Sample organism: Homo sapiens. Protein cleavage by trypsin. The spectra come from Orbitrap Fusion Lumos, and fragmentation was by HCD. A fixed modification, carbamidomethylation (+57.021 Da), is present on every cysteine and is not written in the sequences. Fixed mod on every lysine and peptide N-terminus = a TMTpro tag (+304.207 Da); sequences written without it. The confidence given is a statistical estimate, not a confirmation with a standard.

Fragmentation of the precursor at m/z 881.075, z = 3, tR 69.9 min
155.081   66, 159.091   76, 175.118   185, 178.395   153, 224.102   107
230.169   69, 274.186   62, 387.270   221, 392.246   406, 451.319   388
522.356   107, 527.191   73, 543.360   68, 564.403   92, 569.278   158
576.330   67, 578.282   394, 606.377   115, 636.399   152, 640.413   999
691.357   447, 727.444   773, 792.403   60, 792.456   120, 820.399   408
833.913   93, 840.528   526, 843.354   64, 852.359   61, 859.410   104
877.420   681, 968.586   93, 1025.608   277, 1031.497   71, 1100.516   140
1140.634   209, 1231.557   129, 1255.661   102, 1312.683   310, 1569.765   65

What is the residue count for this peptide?
It has 23 residues.

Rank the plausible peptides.
SPSDEGPGS(+79.97)MGDDGQLSPGVLVR
Reliability: confident, 99%
Close rivals: none

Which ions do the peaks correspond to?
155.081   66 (internal GP), 159.091   76 (none), 175.118   185 (y(1)), 178.395   153 (none), 224.102   107 (none)
230.169   69 (none), 274.186   62 (y(2)), 387.270   221 (y(3)), 392.246   406 (b(1)), 451.319   388 (none)
522.356   107 (none), 527.191   73 (none), 543.360   68 (y(5)), 564.403   92 (none), 569.278   158 (none)
576.330   67 (b(3)), 578.282   394 (none), 606.377   115 (none), 636.399   152 (none), 640.413   999 (y(6))
691.357   447 (b(4)), 727.444   773 (y(7)), 792.403   60 (a(5)), 792.456   120 (none), 820.399   408 (b(5))
833.913   93 (y(17)-H3PO4++), 840.528   526 (y(8)), 843.354   64 (none), 852.359   61 (none), 859.410   104 (b(6)-H2O)
877.420   681 (b(6)), 968.586   93 (y(9)), 1025.608   277 (y(10)), 1031.497   71 (b(8)), 1100.516   140 (b(9)-H3PO4)
1140.634   209 (y(11)), 1231.557   129 (b(10)-H3PO4), 1255.661   102 (y(12)), 1312.683   310 (y(13)), 1569.765   65 (y(16)-H3PO4)

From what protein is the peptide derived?
Mitogen-activated protein kinase kinase kinase kinase 1 (MAP4K1, Q92918), residues 405 to 427.